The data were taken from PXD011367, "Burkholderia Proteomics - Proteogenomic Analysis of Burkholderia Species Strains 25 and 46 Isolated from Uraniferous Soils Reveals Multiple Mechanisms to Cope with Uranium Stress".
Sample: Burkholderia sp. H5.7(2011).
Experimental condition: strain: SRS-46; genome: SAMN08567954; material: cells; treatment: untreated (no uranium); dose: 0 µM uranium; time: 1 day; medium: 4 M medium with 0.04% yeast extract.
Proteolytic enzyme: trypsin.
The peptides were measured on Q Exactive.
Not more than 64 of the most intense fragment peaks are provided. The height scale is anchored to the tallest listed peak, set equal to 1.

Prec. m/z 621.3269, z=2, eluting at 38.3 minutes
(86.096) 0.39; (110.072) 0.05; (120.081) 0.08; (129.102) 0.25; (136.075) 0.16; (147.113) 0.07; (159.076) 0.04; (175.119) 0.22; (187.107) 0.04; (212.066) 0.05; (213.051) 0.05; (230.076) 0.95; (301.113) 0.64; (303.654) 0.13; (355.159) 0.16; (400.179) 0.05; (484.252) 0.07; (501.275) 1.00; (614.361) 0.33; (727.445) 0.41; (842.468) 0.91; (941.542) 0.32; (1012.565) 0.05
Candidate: DNAVDLLPASAR [high]
PTMs: none | Precursor error: -1.5 ppm | Backbone bonds with an ion: 7 of 11 | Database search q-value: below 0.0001 | From protein: Aquaporin Z (aqpZ, A0A105QKW0) | Residues: 232-243 | Observed mass: 1240.639 Da | Order not shown by the fragments: D1-N2, P8-A11
Annotation:
86.096: Imm-L/I
159.076: internal AS
175.119: y1
212.066: b2-H2O
213.051: b2-NH3
230.076: b2
301.113: b3
400.179: b4
484.252: y5-NH3
501.275: y5
614.361: y6
727.445: y7
842.468: y8
941.542: y9
1012.565: y10